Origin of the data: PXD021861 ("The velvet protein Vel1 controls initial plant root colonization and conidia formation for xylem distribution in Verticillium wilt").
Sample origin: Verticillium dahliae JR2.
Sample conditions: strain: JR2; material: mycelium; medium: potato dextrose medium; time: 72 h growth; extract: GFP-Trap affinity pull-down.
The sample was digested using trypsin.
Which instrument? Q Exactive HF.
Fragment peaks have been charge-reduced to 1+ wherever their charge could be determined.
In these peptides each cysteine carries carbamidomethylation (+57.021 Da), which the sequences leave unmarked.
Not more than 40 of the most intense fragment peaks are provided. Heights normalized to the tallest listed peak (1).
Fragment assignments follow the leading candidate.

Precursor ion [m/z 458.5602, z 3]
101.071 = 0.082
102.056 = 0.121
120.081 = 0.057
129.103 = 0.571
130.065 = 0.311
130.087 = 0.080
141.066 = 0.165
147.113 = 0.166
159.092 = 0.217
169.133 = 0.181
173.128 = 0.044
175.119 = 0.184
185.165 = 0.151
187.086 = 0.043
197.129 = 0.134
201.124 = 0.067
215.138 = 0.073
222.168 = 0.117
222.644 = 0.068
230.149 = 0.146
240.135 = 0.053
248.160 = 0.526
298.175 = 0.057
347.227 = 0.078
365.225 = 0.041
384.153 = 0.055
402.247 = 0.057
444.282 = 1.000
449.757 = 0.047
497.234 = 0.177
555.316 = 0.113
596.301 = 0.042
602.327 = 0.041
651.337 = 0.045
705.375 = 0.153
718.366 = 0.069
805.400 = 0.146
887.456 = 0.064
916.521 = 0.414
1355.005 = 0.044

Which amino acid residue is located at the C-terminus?
The residue is lysine (K).

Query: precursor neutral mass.
From (m/z − 1.00728) × 3 we get 1372.659 Da.

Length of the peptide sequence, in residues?
11 residues in total.

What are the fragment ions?
147.113 -> y1; 248.160 -> y2; 347.227 -> y3; 444.282 -> y4; 222.644 -> y4^2; 887.456 -> y7; 129.103 -> y1-H2O; 130.087 -> y1-NH3; 230.149 -> y2-H2O; 555.316 -> y5-NH3; 298.175 -> int. PVT; 101.071 -> immonium Q; 102.056 -> immonium E; 159.092 -> immonium W

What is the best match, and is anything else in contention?
NDEKEWQPVTK (prob. 99%)

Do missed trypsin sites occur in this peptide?
missed=1; after K4.